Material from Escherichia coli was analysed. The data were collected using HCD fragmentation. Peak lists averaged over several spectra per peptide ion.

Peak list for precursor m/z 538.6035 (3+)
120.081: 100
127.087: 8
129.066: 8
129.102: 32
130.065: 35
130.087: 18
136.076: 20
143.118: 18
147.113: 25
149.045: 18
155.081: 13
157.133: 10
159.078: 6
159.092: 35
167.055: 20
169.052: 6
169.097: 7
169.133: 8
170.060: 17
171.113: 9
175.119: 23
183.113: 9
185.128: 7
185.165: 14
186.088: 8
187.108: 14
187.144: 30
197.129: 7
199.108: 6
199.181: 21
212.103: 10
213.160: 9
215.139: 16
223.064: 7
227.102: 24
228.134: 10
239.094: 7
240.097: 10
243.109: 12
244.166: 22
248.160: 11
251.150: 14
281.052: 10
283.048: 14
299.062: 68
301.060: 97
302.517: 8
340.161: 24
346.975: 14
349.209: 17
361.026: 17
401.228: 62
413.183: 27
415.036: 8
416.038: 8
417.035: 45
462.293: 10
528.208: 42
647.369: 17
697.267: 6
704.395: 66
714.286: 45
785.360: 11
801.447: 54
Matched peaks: [(147.11, "y1 +K"), (248.16, "y2 +T"), (349.21, "y3 +T"), (462.29, "y4 +L"), (647.37, "y6 +GQ"), (704.40, "y7 +G"), (801.45, "y8 +P"), (401.23, "y8^2"), (413.18, "b3 +WPE"), (714.29, "b5 +WD"), (129.10, "y1-H2O"), (130.09, "y1-NH3"), (212.10, "int(PGG)"), (243.11, "int(GGQ)"), (340.16, "int(PGGQ)"), (528.21, "int(PEWD)"), (159.09, "Imm-W")]
Top hit: WPEWDVPGGQLTTK
Certainty: 99%
Calculated mass: 1612.7886 Da
Source protein: Glucose-1-phosphatase (agp, P19926)
Position in protein: 61-74
Residues the ladder does not order: W1-E3, W4-D5, G9-Q10